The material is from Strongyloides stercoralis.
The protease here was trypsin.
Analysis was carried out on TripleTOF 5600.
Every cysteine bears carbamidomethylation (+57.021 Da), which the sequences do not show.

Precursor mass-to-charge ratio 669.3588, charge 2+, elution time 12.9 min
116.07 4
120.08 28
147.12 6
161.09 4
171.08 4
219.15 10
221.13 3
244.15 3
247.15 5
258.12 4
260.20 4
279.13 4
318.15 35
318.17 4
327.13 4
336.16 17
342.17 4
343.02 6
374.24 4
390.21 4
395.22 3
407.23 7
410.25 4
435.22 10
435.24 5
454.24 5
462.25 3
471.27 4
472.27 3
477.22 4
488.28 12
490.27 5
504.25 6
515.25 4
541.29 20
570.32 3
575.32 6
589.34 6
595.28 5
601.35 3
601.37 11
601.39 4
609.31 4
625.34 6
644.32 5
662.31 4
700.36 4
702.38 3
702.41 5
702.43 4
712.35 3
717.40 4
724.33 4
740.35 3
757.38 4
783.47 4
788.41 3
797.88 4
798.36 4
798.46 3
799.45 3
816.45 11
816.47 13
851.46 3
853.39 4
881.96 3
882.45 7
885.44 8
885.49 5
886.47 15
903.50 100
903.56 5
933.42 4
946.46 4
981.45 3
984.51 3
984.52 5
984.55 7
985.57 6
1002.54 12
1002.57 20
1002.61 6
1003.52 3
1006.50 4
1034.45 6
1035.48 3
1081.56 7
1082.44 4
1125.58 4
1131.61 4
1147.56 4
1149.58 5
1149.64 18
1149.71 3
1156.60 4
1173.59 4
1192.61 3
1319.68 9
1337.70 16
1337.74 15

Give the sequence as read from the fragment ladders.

The neutral mass calculated from the precursor m/z 669.3588 and charge 2+ is 1336.703 Da.

y ions, from the C-terminus, starting at water plus a proton (19.018):
y2 260.20: +241.18 = a gap that may be K + L/I (this step gives no order)
y3 374.24: +114.04 = N
y4 488.28: +114.04 = N
y5 601.37: +113.09 = L/I
y6 702.41: +101.04 = T
y7 816.45: +114.04 = N
y8 903.50: +87.05 = S
y10 1149.64: +246.14 = a gap that may be F + V (this step gives no order)
Step from the final y ion to the whole peptide (MH+): 188.07 = a gap that may be G + M, or S + T (this step gives no order)

b series, N-terminal residue first, counted from a proton (1.007):
b? 336.16: +335.15 = an open gap
b? 435.22: +99.06 = V

Across the two ladders, b 336.16 to the complement of y 1149.64: 147.08 = F

Putting the steps together: [188.07 Da]FVSNTLNN[241.18 Da]. This is not a full sequence. Any L could be I.

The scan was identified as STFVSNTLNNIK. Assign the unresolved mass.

- ST: calculated 188.080, observed 188.07
- IK: calculated 241.179, observed 241.18
Peptide mass: 1336.699 Da (calculated).

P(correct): 99%
Annotated peaks: immonium F 120.08, b2-H2O 171.08, y2 260.20, b3-H2O 318.15, b3 336.16, internal LNN 342.17, y3 374.24, a4 407.23, b4 435.22, y4 488.28, b5-H2O 504.25, y10 2+ 575.32, y5 601.37, y6 702.41, y7-H2O 798.46, y7-NH3 799.45, y7 816.45, y8-H2O 885.49, y8-NH3 886.47, y8 903.50, b9-H2O 946.46, y9-H2O 984.55, y9 1002.54, y10-H2O 1131.61, y10 1149.64, b11-H2O 1173.59, parent 1337.70